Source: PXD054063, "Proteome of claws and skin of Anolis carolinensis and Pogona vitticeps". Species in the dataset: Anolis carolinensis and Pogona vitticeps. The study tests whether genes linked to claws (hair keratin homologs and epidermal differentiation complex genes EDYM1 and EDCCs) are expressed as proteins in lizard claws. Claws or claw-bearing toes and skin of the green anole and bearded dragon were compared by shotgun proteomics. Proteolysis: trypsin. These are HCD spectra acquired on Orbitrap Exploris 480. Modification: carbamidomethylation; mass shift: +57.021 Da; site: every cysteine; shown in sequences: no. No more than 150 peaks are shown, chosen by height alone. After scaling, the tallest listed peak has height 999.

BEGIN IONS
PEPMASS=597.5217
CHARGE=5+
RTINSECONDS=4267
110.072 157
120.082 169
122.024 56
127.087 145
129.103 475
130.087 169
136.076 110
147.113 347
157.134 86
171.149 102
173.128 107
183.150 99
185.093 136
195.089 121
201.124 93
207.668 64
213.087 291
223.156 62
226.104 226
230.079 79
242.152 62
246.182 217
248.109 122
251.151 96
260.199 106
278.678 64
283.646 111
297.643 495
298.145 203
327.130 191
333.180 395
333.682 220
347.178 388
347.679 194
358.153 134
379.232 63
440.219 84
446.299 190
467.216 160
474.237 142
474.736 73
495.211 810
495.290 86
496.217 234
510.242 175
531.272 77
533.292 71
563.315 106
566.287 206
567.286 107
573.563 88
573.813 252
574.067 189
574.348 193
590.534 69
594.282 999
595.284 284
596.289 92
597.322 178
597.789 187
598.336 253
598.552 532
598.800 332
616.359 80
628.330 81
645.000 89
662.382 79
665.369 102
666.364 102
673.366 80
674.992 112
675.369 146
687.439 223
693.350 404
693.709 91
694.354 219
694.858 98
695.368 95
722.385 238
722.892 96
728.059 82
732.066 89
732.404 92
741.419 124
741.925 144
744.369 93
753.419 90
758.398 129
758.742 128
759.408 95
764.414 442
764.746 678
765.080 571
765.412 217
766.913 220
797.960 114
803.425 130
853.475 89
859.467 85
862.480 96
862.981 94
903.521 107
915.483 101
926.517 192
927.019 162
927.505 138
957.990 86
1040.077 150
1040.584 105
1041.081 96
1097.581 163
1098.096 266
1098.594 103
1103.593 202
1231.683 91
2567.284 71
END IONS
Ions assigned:
  147.113 y1 +K
  246.182 y2 +V
  446.299 y4 +SI
  574.348 y5 +Q
  687.439 y6 +L
  903.521 y8 +SE
  1103.593 y10 +EA
  1231.683 y11 +K
  616.359 y11++
  741.419 y13++ +HL
  797.960 y14++ +I
  926.517 y16++ +EQ
  1040.077 y18++ +NL
  693.709 y18+++
  1097.581 y19++ +D
  732.066 y19+++
  764.414 y20+++ +P
  195.089 b2 +GH
  358.153 b3 +Y
  495.211 b4 +H
  248.109 b4++
  594.282 b5 +V
  297.643 b5++
  693.350 b6 +V
  347.178 b6++
  510.242 b9++ +PDN
  129.103 y1-H2O
  130.087 y1-NH3
  278.678 y5-H2O++
  853.475 y15-NH3++
  467.216 a4
  566.287 a5
  173.128 internal SI-CO
  185.093 internal PD-CO
  201.124 internal SI
  213.087 internal PD
  223.156 internal IH-CO
  230.079 internal DN
  242.152 internal QI
  251.151 internal IH
  327.130 internal PDN
  110.072 Imm-H
  136.076 Imm-Y
  298.145 b5++ isotope
  347.679 b6++ isotope
  496.217 b4 isotope
  567.286 a5 isotope
  595.284 b5 isotope
  596.289 b5 2nd isotope
  694.354 b6 isotope
  732.404 y19+++ isotope
  741.925 y13++ isotope
  764.746 y20+++ isotope
  765.080 y20+++ 2nd isotope
  765.412 y20+++ 3rd isotope
  927.019 y16++ isotope
  1040.584 y18++ isotope
  1041.081 y18++ 2nd isotope
Peptide candidates: {"GHYHVVPDNLEQIHLKEASELQSIVK": 0.99}
Mods: none; Molecular formula: C133H211N37O41; Calculated mass: 2982.5563 Da; Error: +5.3 ppm; Intensity explained: 62%; Cleavages seen: 19 of 25; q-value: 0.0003; Observed mass: 2982.572 Da